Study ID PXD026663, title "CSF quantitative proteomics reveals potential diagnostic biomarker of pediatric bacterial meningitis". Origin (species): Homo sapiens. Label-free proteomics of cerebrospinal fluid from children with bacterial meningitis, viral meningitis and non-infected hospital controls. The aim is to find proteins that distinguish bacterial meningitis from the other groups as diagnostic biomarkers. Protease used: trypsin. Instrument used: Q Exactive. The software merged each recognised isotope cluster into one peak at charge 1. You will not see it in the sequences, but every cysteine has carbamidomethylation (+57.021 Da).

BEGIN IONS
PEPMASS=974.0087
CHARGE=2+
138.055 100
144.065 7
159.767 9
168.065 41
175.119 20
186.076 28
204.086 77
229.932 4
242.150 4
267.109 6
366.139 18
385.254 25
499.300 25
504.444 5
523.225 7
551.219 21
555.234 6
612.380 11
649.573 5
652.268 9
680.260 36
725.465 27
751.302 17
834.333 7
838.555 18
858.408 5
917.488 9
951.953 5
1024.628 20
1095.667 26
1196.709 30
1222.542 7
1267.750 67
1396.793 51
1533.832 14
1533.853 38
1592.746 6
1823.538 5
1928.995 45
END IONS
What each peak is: y1 (175.12) | internal HE (267.11) | y3 (385.25) | y4 (499.30) | a6 (523.23) | b6 (551.22) | b11^2 (555.23) | y5 (612.38) | a7 (652.27) | b7 (680.26) | y6 (725.47) | b8 (751.30) | b9-H2O (834.33) | y7 (838.56) | y8 (1024.63) | y9 (1095.67) | y10 (1196.71) | b12 (1222.54) | y11 (1267.75) | y12 (1396.79) | y13 (1533.85)
Possible peptides:
  GGPSDHEATAWILINPLR, probability 0.99
Mods: none
Precursor error: +0.9 ppm
Cleavages seen: 12 of 17
Protein match: Insulin-like growth factor-binding protein-like 1 (IGFBPL1, Q8WX77)
Position in protein: 217-234
Organism: Homo sapiens
Precursor neutral mass: 1946.003 Da